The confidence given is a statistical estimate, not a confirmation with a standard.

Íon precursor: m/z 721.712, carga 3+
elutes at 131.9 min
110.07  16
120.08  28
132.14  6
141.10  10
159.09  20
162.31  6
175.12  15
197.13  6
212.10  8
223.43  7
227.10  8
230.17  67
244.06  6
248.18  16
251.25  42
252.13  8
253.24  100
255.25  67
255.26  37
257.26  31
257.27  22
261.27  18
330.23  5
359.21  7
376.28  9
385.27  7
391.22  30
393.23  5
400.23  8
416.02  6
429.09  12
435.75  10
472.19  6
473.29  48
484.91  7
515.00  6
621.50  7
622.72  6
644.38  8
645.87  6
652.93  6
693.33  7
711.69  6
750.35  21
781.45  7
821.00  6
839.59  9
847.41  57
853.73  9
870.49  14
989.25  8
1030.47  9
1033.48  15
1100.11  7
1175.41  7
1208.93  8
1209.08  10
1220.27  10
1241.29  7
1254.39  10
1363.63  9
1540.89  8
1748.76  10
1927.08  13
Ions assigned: 175.12 -> y1, 693.33 -> y6, 750.35 -> y7, 847.41 -> y8, 1033.48 -> y9, 473.29 -> b2, 400.23 -> b6^2, 870.49 -> b7, 435.75 -> b7^2, 781.45 -> b6-18, 391.22 -> b6-18^2, 120.08 -> imm(F), 159.09 -> imm(W), 230.17 -> intact tag
Ranked matches:
1) K[TMT6plex]DPATGAFLWPGFGENAR - 85%
2) something else - 15%
Molecular formula: C97[13C]4H148N25[15N]O27; Share of listed intensity explained: 34%; Bond coverage: 8 of 17; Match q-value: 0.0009; Protein: phosphoenolpyruvate carboxykinase (GTP) (A0A3Q2FEZ2); Location: 528-545; Species: Cyprinodon variegatus

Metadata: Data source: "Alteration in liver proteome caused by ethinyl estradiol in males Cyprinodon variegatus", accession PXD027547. This sample is of Cyprinodon variegatus origin. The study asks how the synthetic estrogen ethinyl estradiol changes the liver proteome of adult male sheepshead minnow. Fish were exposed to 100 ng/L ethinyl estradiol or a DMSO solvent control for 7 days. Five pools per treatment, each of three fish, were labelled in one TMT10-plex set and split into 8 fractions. Recorded for this sample: run type: fraction series; material: liver; sex: male; TMT mix: 5 ethinyl estradiol 100 ng/L pools and 5 solvent control (DMSO) pools; time: 7 days exposure. Peptides were produced with trypsin as the protease. The mass spectrometer was LTQ Orbitrap Elite.